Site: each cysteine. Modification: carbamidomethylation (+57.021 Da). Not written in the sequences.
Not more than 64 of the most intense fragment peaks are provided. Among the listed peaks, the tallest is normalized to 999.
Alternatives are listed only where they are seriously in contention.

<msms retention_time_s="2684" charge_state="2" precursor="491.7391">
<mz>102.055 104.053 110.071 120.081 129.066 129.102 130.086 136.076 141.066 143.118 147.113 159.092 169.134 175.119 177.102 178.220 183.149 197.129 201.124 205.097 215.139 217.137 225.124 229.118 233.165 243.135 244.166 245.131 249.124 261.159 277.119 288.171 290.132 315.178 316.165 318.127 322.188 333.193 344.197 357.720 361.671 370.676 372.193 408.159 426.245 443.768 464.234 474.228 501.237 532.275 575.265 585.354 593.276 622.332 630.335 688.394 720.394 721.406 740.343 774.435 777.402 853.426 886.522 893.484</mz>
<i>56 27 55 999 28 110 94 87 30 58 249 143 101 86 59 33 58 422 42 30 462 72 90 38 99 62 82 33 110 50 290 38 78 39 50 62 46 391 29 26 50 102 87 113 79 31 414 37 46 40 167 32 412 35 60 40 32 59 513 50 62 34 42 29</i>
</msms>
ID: ELFEMWK
Confidence in the match: almost certain, 99%
Precursor mass error: +0.7 ppm
Share of listed intensity explained: 72%
Bonds covered: 6 of 6
Source protein: Large ribosomal subunit protein mL44 (MRPL44, Q9H9J2)
Protein's organism: Homo sapiens
Peak identities:
147.113,y1+ +K
333.193,y2+ +W
464.234,y3+ +M
593.276,y4+ +E
740.343,y5+ +F
370.676,y5++
853.426,y6+ +L
243.135,b2+ +EL
129.102,y1-H2O+
130.086,y1-NH3+
316.165,y2-NH3+
575.265,y4-H2O+
361.671,y5-H2O++
225.124,b2-H2O+
372.193,b3-H2O+
501.237,b4-H2O+
102.055,a1+
215.139,a2+
233.165,internal LF-CO
249.124,internal FE-CO
261.159,internal LF
277.119,internal FE
290.132,internal MW-CO
318.127,internal MW
408.159,internal FEM
104.053,M immonium
120.081,F immonium
159.092,W immonium

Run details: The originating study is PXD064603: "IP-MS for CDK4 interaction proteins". The sample derives from Homo sapiens. Sample details: strain: HEK-293T; material: cells; genotype: Flag-CDK4 overexpression; treatment: anti-Flag immunoprecipitation; time: 48 h after transfection; extract: Flag M2-agarose pull-down, SDS-PAGE. Digestion: trypsin. Instrument: Orbitrap Fusion Lumos (fragmentation by HCD).